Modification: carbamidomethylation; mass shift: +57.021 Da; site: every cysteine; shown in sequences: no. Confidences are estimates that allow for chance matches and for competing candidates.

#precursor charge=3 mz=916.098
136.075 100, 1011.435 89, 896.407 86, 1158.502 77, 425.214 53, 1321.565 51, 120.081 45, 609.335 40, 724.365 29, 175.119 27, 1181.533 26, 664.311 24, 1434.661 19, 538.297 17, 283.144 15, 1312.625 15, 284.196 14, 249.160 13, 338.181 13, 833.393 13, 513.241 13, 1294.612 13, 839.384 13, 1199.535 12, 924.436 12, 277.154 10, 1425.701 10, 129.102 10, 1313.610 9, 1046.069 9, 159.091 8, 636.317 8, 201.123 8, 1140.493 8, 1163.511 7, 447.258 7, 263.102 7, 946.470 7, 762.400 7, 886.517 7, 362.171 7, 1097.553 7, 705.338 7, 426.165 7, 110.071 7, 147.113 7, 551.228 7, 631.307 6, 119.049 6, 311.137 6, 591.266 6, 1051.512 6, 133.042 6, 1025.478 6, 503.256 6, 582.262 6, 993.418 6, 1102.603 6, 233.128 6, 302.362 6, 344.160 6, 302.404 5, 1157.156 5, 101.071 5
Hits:
1. LGIYGCPYTSSILYFDGDDAISYR - near certain, 99%
Bonds covered: 17 of 23; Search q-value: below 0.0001; Taxon: Mus musculus; Precursor neutral mass: 2745.272 Da; Order not shown by the fragments: L1-I3, G5-C6, P7-T9
Assignments: 136.075 (imm(Y)), 1011.435 (y9+), 896.407 (y8+), 1158.502 (y10+), 425.214 (y3+), 1321.565 (y11+), 120.081 (imm(F)), 609.335 (y5+), 724.365 (y6+), 175.119 (y1+), 1181.533 (b11-H2O+), 664.311 (b6+), 1434.661 (y12+), 538.297 (y4+), 283.144 (int. YF-CO), 1312.625 (b12+), 284.196 (b3+), 249.160 (int. IY-CO), 338.181 (y2+), 1294.612 (b12-H2O+), 839.384 (y7+), 1199.535 (b11+), 277.154 (int. IY), 1425.701 (b13+), 1313.610 (b12+ isotope), 636.317 (a6+), 201.123 (int. SI), 1140.493 (y10-H2O+), 447.258 (b4+), 263.102 (int. FD), 362.171 (int. PYT), 426.165 (int. YFD), 311.137 (int. YF), 133.042 (imm(C(cam))), 1025.478 (b9+), 993.418 (y9-H2O+), 344.160 (int. PYT-H2O)

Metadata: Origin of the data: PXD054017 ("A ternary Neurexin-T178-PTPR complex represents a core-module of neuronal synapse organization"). Species listed for the study: Mus musculus and Rattus norvegicus. Sample details: material: brain membrane fraction; treatment: none (input membranes); method: Q Exactive HF-X, HCD top25. Proteins were digested with trypsin. Acquired with HCD fragmentation.